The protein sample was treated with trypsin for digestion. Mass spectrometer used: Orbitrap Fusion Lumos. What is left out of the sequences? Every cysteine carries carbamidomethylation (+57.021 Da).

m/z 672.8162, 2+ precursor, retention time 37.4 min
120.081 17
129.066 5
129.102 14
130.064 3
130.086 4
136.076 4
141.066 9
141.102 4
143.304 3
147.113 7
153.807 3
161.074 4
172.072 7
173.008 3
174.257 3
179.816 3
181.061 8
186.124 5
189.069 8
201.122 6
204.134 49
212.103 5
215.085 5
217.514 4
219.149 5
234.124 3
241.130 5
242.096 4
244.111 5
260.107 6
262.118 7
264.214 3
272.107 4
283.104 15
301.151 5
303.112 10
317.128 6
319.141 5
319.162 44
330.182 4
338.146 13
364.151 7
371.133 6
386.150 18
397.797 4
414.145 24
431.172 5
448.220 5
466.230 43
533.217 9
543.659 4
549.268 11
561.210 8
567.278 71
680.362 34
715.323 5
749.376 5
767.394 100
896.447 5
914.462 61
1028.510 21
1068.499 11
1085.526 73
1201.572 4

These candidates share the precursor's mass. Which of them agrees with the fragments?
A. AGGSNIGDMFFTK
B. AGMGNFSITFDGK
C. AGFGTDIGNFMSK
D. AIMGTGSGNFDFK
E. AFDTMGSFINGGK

Choice B, AGMGNFSITFDGK.

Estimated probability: 0.99
Identified fragments:
  147.113 y1+
  204.134 y2+
  319.162 y3+
  466.230 y4+
  567.278 y5+
  680.362 y6+
  767.394 y7+
  914.462 y8+
  1028.510 y9+
  1085.526 y10+
  129.066 b2+
  260.107 b3+
  317.128 b4+
  431.172 b5+
  129.102 y1-H2O+
  130.086 y1-NH3+
  186.124 y2-H2O+
  301.151 y3-H2O+
  448.220 y4-H2O+
  549.268 y5-H2O+
  749.376 y7-H2O+
  896.447 y8-H2O+
  1068.499 y10-NH3+
  242.096 b3-H2O+
  414.145 b5-NH3+
  561.210 b6-NH3+
  161.074 int. GM-CO
  172.072 int. GN
  189.069 int. GM
  201.122 int. SI
  234.124 int. NF-CO
  262.118 int. NF
  303.112 int. MGN
  319.141 int. GNF
  364.151 int. TFD
  120.081 immonium F